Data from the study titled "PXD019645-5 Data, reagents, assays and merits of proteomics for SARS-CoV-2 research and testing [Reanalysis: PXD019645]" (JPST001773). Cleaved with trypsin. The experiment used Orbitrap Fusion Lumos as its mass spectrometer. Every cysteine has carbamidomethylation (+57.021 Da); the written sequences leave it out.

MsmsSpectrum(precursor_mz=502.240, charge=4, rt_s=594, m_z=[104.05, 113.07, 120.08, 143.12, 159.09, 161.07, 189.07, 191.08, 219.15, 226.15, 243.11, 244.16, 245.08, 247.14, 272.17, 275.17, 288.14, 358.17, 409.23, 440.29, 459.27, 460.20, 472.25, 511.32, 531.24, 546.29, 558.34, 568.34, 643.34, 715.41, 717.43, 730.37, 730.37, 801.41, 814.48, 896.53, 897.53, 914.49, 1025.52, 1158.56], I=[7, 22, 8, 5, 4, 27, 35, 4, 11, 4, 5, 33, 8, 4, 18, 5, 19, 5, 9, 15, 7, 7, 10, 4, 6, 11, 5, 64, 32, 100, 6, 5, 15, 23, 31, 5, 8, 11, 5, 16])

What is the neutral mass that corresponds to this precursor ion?
Multiplying (m/z − 1.00728) by 4 gives a neutral mass of 2004.931 Da.

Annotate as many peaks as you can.
ion	m/z
y(2) +PR	272.17
y(3) +H	409.23
y(4) +H	546.29
y(5) +P	643.34
y(6) +S	730.37
y(7) +A	801.41
y(8) +L	914.49
y(10) +DE	1158.56
b(3) +WLC	460.20
b(4) +A	531.24
y(9)-H2O	1025.52
imm(M)	104.05
imm(W)	159.09

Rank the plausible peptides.
WLCAVSMDELASPHHPR, confident, 99%

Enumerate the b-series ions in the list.
b3 and b4.

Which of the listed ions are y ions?
y2, y3, y4, y5, y6, y7, y8 and y10.

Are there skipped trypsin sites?
No missed cleavages.

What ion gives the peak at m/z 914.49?
At m/z 914.49: y(8), corresponding to the last 8 residues (LASPHHPR), charge 1+.